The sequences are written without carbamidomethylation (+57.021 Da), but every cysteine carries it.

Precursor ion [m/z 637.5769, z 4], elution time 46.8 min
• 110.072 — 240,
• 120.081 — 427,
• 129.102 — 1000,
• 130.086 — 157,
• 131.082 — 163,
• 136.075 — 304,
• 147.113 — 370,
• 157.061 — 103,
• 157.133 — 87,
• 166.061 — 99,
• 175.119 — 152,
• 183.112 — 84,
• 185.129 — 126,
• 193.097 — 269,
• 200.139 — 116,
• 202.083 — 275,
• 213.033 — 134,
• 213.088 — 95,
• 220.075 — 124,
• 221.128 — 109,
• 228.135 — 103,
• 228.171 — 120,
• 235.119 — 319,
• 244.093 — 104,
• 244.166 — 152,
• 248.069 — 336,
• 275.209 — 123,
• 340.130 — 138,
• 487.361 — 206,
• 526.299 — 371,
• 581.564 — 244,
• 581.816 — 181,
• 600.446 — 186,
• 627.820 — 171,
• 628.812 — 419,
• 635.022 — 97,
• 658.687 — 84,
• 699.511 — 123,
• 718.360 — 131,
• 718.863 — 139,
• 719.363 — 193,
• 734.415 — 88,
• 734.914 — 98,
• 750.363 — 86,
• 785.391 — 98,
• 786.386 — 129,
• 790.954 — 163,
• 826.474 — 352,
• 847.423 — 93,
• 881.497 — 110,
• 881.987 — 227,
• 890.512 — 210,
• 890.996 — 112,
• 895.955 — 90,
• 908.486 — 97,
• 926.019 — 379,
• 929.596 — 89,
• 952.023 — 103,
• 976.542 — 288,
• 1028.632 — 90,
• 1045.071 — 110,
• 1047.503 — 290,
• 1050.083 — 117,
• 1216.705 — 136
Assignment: SCSNFTAQALNHGTETEVLLVKK
P(correct): 0.99
Could also be: -
Calculated monoisotopic mass: 2546.2799 Da
Error: -0.5 ppm
Backbone bonds with an ion: 15 of 22
Residues whose order the peaks leave open: S1-C2, S3-N4, N11-H12, G13-E15, T16-E17, L20-V21
Identified fragments:
129.102 y(1)-18
120.081 imm. F
926.019 y(17)(2+)
147.113 y(1)
826.474 y(15)(2+)
248.069 b(2)
976.542 y(18)(2+)
110.072 imm. H
881.987 y(16)-17(2+)
890.512 y(16)(2+)
487.361 y(4)
600.446 y(5)
790.954 y(14)(2+)
130.086 y(1)-17
1216.705 y(11)
220.075 a(2)
275.209 y(2)
699.511 y(6)
1050.083 y(19)(2+)
881.497 y(16)-18(2+)
734.914 y(13)(2+)+i
929.596 y(8)
734.415 y(13)(2+)

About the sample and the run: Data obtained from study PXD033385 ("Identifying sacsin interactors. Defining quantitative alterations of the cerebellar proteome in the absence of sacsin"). The study covers Homo sapiens and Mus musculus. The sample: strain: C57BL/6; material: cerebellum; genotype: Sacs knockout; extract: whole tissue lysate (8 M urea); method: Orbitrap Exploris 480. The digest was prepared with trypsin. The method of fragmentation was HCD.